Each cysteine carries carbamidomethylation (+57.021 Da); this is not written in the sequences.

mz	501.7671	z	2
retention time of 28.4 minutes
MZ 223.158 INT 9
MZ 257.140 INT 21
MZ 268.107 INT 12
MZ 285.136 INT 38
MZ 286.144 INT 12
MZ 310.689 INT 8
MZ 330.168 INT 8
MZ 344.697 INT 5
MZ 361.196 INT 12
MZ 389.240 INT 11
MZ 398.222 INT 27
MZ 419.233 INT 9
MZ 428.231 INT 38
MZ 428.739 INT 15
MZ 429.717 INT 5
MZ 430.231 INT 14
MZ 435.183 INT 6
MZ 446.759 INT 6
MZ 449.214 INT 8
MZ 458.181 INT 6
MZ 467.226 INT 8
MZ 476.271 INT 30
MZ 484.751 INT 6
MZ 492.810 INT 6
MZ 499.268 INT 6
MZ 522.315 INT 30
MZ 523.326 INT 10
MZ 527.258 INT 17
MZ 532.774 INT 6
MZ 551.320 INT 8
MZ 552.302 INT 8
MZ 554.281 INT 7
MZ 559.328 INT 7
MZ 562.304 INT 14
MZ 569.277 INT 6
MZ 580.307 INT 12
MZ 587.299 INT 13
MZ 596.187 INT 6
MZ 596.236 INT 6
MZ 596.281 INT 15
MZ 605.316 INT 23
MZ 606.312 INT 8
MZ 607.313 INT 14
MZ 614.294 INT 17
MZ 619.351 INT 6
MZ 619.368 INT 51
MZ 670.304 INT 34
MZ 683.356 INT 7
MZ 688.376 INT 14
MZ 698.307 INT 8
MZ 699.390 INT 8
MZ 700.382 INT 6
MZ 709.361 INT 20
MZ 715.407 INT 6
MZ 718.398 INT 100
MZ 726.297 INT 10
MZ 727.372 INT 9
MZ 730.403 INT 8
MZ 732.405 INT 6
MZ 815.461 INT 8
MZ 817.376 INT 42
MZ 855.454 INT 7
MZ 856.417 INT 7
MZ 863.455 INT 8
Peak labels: 389.240 [y3], 476.271 [y4], 605.316 [y5], 718.398 [y6], 855.454 [y7], 428.231 [y7++], 285.136 [b2], 398.222 [b3], 527.258 [b4], 614.294 [b5], 727.372 [b6], 856.417 [b7], 587.299 [y5-H2O], 700.382 [y6-H2O], 419.233 [y7-H2O++], 596.281 [b5-H2O], 709.361 [b6-H2O], 257.140 [a2], 499.268 [a4], 330.168 [int. IES], 467.226 [int. HIES]
Best match: FHIESLEK
ID confidence: 99%
Modifications: none
Formula: C46H71N11O14
Monoisotopic mass: 1001.5182 Da
Precursor mass error: +1.4 ppm
Bond coverage: 7 of 7
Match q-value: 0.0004
Observed mass: 1001.520 Da

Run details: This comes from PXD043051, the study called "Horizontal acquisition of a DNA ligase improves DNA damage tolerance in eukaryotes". The sample was prepared from Adineta vaga. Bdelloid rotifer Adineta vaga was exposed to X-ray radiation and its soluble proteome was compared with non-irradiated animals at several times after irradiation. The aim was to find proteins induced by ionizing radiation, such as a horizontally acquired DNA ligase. The protease used was trypsin. Measurements were performed with timsTOF Pro as the instrument.